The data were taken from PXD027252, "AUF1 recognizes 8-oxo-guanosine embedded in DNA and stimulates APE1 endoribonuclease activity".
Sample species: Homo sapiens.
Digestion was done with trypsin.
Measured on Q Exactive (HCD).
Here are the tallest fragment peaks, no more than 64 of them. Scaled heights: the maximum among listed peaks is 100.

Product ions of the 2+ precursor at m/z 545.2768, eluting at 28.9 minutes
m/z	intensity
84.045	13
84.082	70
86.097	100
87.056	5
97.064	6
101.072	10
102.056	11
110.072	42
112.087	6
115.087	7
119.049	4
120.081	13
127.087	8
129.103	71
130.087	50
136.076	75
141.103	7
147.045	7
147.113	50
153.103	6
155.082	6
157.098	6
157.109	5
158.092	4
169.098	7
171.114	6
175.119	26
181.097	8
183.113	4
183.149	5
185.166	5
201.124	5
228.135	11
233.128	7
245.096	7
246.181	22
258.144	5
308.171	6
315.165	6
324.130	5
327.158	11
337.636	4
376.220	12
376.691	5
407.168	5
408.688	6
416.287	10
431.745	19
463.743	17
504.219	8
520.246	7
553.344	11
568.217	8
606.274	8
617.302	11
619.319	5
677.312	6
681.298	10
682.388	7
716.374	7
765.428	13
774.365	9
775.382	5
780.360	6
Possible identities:
1) YPM[Oxidation]EHGIVK (near certain, 99%)
PTMs: oxidation on M3
Formula: C49H76N12O14S
Organism: Homo sapiens
Identified fragments:
147.113 y1
246.181 y2
416.287 y4
553.344 y5
682.388 y6
463.743 y8²⁺
337.636 b5²⁺
129.103 y1-H2O
130.087 y1-NH3
765.428 y7-CH4SO
431.745 y8-CH4SO²⁺
233.128 a2
171.114 GI internal
245.096 PM[Oxidation] internal
308.171 HGI internal
324.130 EHG internal
568.217 PM[Oxidation]EHG internal
681.298 PM[Oxidation]EHGI internal
84.045 immonium E-H2O
84.082 immonium K-NH3
86.097 immonium L/I
102.056 immonium E
110.072 immonium H
136.076 immonium Y